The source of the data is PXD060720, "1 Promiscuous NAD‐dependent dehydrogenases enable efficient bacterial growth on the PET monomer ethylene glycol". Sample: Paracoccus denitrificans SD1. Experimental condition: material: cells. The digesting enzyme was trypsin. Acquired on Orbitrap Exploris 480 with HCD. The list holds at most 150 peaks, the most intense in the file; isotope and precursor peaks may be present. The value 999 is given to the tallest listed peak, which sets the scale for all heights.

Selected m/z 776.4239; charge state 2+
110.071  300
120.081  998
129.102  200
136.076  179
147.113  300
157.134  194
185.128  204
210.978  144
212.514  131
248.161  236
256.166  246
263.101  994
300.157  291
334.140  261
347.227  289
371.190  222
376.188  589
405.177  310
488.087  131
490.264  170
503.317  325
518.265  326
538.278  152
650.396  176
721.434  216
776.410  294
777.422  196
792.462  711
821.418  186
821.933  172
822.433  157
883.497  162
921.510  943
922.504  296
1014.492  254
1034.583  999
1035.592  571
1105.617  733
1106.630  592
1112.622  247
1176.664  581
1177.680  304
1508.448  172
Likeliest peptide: FDIAALEAAFGVVTK [0.99]
PTMs: none
Molecular formula: C73H114N16O21
Monoisotopic mass: 1550.8344 Da
Mass error: -0.8 ppm
Explained intensity: 73%
Bond coverage: 12 of 14
Protein: 3'-5' exonuclease (Pden_2609, A1B5A2)
Measured neutral mass: 1550.833 Da
Identified fragments:
* 147.113 = y1 +K
* 248.161 = y2 +T
* 347.227 = y3 +V
* 503.317 = y5 +GV
* 650.396 = y6 +F
* 721.434 = y7 +A
* 792.462 = y8 +A
* 921.510 = y9 +E
* 1034.583 = y10 +L
* 1105.617 = y11 +A
* 1176.664 = y12 +A
* 263.101 = b2 +FD
* 376.188 = b3 +I
* 518.265 = b5 +AA
* 129.102 = y1-H2O
* 490.264 = a5
* 157.134 = IA-CO internal
* 185.128 = IA internal
* 256.166 = IAA internal
* 300.157 = DIA internal
* 371.190 = DIAA internal
* 120.081 = immonium F
* 1035.592 = y10 iso1
* 1106.630 = y11 iso1